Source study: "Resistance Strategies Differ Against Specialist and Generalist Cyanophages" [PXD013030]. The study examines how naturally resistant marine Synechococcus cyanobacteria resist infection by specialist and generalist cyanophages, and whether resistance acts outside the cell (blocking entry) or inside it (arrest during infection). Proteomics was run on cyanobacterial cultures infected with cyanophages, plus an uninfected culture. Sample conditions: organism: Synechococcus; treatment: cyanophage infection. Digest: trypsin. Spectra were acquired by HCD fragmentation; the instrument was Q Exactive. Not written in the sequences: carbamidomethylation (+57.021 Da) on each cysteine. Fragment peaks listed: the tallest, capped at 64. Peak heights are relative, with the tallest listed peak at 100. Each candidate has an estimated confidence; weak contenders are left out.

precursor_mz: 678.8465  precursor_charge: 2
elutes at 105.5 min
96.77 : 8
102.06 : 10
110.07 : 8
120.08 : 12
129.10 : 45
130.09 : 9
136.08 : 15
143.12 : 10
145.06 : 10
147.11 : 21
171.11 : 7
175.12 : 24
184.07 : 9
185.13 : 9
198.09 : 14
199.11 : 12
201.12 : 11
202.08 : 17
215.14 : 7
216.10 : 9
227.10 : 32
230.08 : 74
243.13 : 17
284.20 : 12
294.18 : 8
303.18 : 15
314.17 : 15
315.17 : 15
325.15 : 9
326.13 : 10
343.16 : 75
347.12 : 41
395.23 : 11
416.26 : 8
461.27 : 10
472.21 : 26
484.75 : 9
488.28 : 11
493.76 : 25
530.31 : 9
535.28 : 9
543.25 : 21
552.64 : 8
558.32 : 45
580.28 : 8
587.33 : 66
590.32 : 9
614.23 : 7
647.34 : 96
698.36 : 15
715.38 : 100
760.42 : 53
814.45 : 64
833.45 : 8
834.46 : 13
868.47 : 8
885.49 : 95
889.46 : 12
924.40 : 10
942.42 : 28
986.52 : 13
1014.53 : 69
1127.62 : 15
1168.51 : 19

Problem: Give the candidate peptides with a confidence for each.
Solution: NDLEAVQGNIQR
Match probability: 0.99

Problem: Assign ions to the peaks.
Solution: 102.06 [imm. E] | 143.12 [int. AV-CO] | 171.11 [int. AV] | 175.12 [y1] | 202.08 [a2] | 215.14 [int. LE-CO] | 230.08 [b2] | 243.13 [int. LE] | 303.18 [y2] | 314.17 [int. LEA] | 315.17 [a3] | 325.15 [b3-H2O] | 326.13 [b3-NH3] | 343.16 [b3] | 416.26 [y3] | 472.21 [b4] | 530.31 [y4] | 587.33 [y5] | 698.36 [y6-NH3] | 715.38 [y6] | 814.45 [y7] | 868.47 [y8-NH3] | 885.49 [y8] | 924.40 [b9-NH3] | 1014.53 [y9] | 1127.62 [y10]

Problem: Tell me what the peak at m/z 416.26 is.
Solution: For m/z 416.26, the assignment is y3: the last 3 residues (IQR), charge 1+.

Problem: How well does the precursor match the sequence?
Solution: The theoretical value, m/z 678.8469, yields a relative error of -0.7 ppm.

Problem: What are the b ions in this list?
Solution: b2, b3 and b4.

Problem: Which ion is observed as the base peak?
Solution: The peak at m/z 715.38 comes from y6, that is, the last 6 residues (QGNIQR), charge 1+.